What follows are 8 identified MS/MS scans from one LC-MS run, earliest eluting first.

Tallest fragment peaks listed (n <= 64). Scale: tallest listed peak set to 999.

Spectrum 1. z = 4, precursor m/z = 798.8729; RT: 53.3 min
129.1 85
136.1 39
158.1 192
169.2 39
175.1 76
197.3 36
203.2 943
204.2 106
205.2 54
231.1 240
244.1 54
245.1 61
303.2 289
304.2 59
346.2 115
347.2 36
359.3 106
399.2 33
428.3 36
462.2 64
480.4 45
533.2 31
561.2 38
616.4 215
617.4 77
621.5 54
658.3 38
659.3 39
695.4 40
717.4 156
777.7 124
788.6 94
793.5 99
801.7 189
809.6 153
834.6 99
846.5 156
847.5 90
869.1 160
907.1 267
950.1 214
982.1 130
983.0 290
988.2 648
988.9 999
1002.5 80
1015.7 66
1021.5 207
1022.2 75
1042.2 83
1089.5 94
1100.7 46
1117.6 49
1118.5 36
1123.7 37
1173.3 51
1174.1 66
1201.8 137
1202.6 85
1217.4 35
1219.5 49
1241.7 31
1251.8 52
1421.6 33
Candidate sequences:
1. MVDENCVGFDHTVKPVSDMELETPTDKR - good, 90%
Fragment matches: y1-NH3 = 158.1; y1 = 175.1; a2 = 203.2; b2 = 231.1; y2 = 303.2; b3 = 346.2; y6^2 = 359.3; y8^2 = 480.4; a5 = 561.2; y5 = 616.4; y5 M+1 = 617.4; y6 = 717.4; b14^2 = 788.6; y21^3 = 801.7; y14^2 = 809.6; y22^3 = 834.6; y7 = 846.5; y7 M+1 = 847.5; y23^3 = 869.1; y24^3 = 907.1; y25^3 = 950.1; y27^3 = 1021.5; y18^2 = 1042.2; b20^2 = 1117.6; y20^2 = 1173.3; b21^2 = 1174.1; y21^2 = 1201.8; y12 = 1421.6

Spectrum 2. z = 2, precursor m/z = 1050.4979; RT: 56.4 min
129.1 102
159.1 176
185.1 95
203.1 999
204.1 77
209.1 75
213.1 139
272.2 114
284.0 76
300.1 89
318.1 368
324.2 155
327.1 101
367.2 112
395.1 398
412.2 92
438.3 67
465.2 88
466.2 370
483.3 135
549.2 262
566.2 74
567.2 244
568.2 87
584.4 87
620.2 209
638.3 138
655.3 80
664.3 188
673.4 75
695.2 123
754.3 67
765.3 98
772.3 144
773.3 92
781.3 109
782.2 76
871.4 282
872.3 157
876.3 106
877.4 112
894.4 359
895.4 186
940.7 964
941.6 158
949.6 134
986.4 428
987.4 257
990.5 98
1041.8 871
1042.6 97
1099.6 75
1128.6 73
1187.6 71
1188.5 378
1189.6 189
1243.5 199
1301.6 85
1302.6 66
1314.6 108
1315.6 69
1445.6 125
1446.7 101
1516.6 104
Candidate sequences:
1. QPDAATAGSLPTKGDSWVDPS - firm, 99%
Fragment matches: imm. W = 159.1; y2-H2O = 185.1; y2 = 203.1; b2-NH3 = 209.1; y3-H2O = 300.1; y3 = 318.1; b3-NH3 = 324.2; b4-NH3 = 395.1; b4 = 412.2; b5-H2O = 465.2; b5-NH3 = 466.2; b5 = 483.3; b6-H2O = 566.2; b6-NH3 = 567.2; b6-NH3 M+1 = 568.2; b6 = 584.4; b7-NH3 = 638.3; b7 = 655.3; y6-NH3 = 673.4; b8-NH3 = 695.2; b9-H2O = 781.3; b10-H2O = 894.4; b19-H2O^2 = 940.7; b19^2 = 949.6; y20^2 = 986.4; y9 = 990.5; precursor-H2O^2 = 1041.8; y11 = 1188.5; y11 M+1 = 1189.6; y12 = 1301.6; y12 M+1 = 1302.6; y14 = 1445.6; y14 M+1 = 1446.7; y15 = 1516.6

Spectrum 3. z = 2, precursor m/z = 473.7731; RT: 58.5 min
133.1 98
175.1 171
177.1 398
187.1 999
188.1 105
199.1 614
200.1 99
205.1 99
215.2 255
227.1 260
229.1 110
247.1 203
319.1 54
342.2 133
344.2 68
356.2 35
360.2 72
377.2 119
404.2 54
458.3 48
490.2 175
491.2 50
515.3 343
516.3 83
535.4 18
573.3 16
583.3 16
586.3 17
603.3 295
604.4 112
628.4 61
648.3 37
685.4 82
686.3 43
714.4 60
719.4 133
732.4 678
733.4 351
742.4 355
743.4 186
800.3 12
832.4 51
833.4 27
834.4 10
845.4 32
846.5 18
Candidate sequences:
1. TLELLVCR - good, 90%
Fragment matches: y1 = 175.1; a2 = 187.1; b2 = 215.2; b3 = 344.2; y3-NH3 = 360.2; y3 = 377.2; y4 = 490.2; y4 M+1 = 491.2; y5-NH3 = 586.3; y5 = 603.3; y5 M+1 = 604.4; y6-H2O = 714.4; y6 = 732.4; y6 M+1 = 733.4; y7 = 845.4; y7 M+1 = 846.5

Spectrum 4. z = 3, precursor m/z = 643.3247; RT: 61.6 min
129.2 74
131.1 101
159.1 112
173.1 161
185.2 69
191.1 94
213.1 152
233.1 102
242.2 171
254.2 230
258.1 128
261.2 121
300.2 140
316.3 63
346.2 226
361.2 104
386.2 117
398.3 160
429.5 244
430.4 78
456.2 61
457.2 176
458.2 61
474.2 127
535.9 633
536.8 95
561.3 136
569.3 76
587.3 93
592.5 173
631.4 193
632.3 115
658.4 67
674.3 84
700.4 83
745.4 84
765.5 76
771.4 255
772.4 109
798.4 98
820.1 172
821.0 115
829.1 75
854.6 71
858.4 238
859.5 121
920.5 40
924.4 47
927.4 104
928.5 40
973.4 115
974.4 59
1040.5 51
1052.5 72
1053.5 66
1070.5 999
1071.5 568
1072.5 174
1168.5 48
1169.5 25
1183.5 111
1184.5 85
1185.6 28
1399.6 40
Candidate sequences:
1. ASIQECILPDSPLYHNK - good, 90%
Fragment matches: y1-H2O = 129.2; a2 or y2^2 = 131.1; b2 = 159.1; b3-H2O = 254.2; y2 = 261.2; y6^2 = 386.2; y3 = 398.3; y9^2 or b10^2 = 535.9; y4 = 561.3; y10^2 = 592.5; y5 = 674.3; y12^2 = 700.4; b7 = 745.4; y6 = 771.4; y6 M+1 = 772.4; y14-H2O^2 = 820.1; y14^2 = 829.1; y7 or b8 = 858.4; y8 = 973.4; y8 M+1 = 974.4; y9 or b10 = 1070.5; y10 = 1183.5; y10 M+1 = 1184.5; y12 = 1399.6

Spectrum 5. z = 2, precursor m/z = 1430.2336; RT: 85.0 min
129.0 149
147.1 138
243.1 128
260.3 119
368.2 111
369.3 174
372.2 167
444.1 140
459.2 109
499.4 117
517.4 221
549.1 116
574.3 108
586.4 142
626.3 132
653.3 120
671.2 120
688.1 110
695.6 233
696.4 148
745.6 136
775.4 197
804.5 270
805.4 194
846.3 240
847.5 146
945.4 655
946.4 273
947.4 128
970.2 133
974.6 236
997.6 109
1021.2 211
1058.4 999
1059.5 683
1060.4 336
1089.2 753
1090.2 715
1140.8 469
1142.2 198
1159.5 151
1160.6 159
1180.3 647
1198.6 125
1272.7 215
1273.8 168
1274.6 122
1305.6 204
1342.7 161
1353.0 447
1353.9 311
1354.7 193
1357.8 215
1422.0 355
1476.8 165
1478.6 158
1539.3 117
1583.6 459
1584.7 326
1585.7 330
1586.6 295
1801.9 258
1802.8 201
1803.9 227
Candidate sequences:
1. KGEQMNSAVLPEMENQVAVSSLSAVIK - good, 90%
Fragment matches: y1-H2O = 129.0; y1 = 147.1; y2-NH3 = 243.1; y2 = 260.3; y5 = 517.4; b5 = 574.3; b6-NH3 = 671.2; b7 = 775.4; y8 = 804.5; b8 = 846.3; b8 M+1 = 847.5; b9 = 945.4; b9 M+1 = 946.4; y10 = 974.6; b10 = 1058.4; b10 M+1 = 1059.5; precursor-NH3^2 = 1422.0; y17 = 1801.9; y17 M+1 = 1802.8

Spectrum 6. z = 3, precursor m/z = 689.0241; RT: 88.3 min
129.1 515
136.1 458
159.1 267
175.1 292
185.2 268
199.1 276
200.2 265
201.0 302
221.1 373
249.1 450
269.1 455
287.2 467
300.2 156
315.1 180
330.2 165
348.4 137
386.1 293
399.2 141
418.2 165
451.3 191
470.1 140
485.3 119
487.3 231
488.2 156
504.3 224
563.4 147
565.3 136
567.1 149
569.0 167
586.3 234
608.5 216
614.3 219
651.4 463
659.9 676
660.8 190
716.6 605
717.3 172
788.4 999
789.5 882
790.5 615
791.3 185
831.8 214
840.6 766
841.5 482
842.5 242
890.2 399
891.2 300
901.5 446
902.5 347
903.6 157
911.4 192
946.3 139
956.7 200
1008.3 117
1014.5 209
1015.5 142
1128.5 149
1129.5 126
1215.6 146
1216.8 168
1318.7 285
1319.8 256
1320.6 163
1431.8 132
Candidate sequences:
1. ASQVTFLCSNIIHFESLR - good, 90%
Fragment matches: b2 = 159.1; y1 = 175.1; b3-H2O = 269.1; b3 = 287.2; b4 = 386.1; y7^2 = 451.3; b5-NH3 = 470.1; b5 = 487.3; y4 = 504.3; y9^2 = 565.3; y10^2 = 608.5; y5 = 651.4; y11^2 = 659.9; y12^2 = 716.6; y6 = 788.4; y14^2 = 840.6; y15^2 = 890.2; y7 = 901.5; b17^2 = 946.3; y8 = 1014.5; y8 M+1 = 1015.5; y9 = 1128.5; y9 M+1 = 1129.5; y10 = 1215.6; y11 = 1318.7; y11 M+1 = 1319.8; y12 = 1431.8

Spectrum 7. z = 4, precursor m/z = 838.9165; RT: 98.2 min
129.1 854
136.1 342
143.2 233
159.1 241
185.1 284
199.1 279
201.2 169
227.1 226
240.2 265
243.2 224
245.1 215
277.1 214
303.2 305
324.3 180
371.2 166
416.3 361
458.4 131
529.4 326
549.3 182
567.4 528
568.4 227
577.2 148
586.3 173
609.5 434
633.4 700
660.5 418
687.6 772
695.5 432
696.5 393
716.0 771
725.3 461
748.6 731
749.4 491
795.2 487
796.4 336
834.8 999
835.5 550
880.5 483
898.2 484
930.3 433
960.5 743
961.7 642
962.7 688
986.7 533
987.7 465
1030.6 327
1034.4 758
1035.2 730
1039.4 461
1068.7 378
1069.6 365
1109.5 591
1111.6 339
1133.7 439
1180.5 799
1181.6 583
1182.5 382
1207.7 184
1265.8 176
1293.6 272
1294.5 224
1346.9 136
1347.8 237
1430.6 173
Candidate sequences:
1. YRLAEPTEKEYDWLQHLANDGYMLLAGR - firm, 99%
Fragment matches: imm. Y = 136.1; imm. W = 159.1; y3 = 303.2; y4 = 416.3; y5 = 529.4; b10^2 = 609.5; b5 = 633.4; y6 = 660.5; b16^3 = 687.6; y13^2 = 716.0; b17^3 = 725.3; b12^2 = 748.6; precursor-H2O^4 = 834.8; y8 = 880.5; b14^2 = 898.2; b8 = 960.5; b16^2 = 1030.6; y18^2 = 1068.7; y10 = 1109.5; y11 = 1180.5; y11 M+1 = 1181.6; b21^2 = 1265.8; y12 = 1293.6; y12 M+1 = 1294.5; y13 = 1430.6

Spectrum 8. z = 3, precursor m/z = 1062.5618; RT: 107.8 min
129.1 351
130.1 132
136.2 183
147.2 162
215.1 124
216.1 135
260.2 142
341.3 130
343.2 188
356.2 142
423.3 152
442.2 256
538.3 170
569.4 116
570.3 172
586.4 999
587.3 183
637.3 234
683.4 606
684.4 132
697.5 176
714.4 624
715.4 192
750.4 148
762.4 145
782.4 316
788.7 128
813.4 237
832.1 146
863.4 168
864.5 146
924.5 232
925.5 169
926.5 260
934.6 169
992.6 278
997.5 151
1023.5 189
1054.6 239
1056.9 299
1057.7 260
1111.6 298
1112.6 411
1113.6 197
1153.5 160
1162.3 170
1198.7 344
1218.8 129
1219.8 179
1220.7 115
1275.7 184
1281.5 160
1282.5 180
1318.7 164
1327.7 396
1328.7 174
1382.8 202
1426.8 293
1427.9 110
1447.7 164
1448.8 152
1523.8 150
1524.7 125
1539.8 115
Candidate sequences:
1. NRFTELYVEELESKEDLQVLIVDYLK - firm, 99%
Fragment matches: y1-H2O = 129.1; imm. Y = 136.2; y1 = 147.2; y2 = 260.2; y3 = 423.3; y4 = 538.3; y5 = 637.3; y6 = 750.4; b12^2 = 762.4; y13^2 = 788.7; y14^2 = 832.1; y7 = 863.4; b7 = 924.5; b7 M+1 = 925.5; b15^2 = 934.6; b8 = 1023.5; precursor-H2O^3 = 1056.9; b18^2 = 1112.6; b19^2 = 1162.3; b20^2 = 1218.8; b10 = 1281.5; y11 = 1318.7; y12 = 1447.7; y12 M+1 = 1448.8; b12 = 1523.8; b12 M+1 = 1524.7

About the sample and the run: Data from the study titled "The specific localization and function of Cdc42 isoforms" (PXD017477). Taxon: Homo sapiens. Sample conditions: strain: HEK; material: cell lysate; extract: GFP-Trap immunoprecipitation, on-bead trypsin/LysC digest; time: 2 days after transfection. The protease used was trypsin. Instrument: Orbitrap Fusion; fragmentation: HCD. The fragment scans are low resolution (about ±0.5 m/z).